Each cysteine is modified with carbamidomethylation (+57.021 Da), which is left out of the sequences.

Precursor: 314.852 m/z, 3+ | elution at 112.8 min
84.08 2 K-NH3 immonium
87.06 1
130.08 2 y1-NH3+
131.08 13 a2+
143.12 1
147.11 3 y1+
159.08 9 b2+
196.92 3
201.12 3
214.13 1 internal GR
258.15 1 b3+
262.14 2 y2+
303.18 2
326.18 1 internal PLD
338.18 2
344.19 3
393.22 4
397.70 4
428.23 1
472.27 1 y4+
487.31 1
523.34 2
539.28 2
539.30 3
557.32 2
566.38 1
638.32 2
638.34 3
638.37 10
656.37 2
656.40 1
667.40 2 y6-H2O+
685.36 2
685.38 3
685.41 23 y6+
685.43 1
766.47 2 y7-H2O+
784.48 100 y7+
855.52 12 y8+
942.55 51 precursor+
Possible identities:
#1 SAVGRPLDK, 75%
#2 none of these, 25%

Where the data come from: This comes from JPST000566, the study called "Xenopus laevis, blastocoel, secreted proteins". The sample comes from Xenopus laevis. The peptides result from digestion with trypsin.